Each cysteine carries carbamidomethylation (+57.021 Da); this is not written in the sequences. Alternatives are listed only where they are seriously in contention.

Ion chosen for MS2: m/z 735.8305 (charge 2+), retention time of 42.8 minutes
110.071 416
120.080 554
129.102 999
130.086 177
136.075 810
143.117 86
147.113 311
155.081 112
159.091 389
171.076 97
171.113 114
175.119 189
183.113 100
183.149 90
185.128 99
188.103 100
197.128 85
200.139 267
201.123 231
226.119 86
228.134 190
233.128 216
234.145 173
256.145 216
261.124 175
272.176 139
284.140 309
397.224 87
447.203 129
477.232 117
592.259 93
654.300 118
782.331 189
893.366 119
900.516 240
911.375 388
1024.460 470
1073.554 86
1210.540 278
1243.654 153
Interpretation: YPWIEW[+3.9949]DENSK (90%)
Mods: oxidation to kynurenine on W6 | Formula: C68H91N15O22 | Intensity explained: 63% | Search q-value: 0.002 | Source protein: Small ribosomal subunit protein uS4 (rpsD, A0A0H5BM77) | Species: Prevotella intermedia
Assignments: y1-H2O = 129.102, Imm-Y = 136.075, y8 = 1024.460, Imm-W = 159.091, y7 = 911.375, y1 = 147.113, PW internal = 284.140, y9 = 1210.540, a2 = 233.128, PW-CO internal = 256.145, y6 = 782.331, y1-NH3 = 130.086, b2 = 261.124, y2 = 234.145, b3 = 447.203, y7-H2O = 893.366, y10 2+ = 654.300, y4 = 477.232, y5 = 592.259, PWI internal = 397.224

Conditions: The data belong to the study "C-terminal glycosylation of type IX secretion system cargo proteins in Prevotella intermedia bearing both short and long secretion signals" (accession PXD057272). In terms of species, the sample is from Prevotella intermedia ATCC 25611 = DSM 20706. Sample conditions: strain: ATCC 25611; medium: brain-heart infusion and tryptic soy broth with hemin, vitamin K and cysteine; time: 24 h growth. Enzymatic digestion was performed using trypsin. Instrument | Orbitrap Fusion Lumos.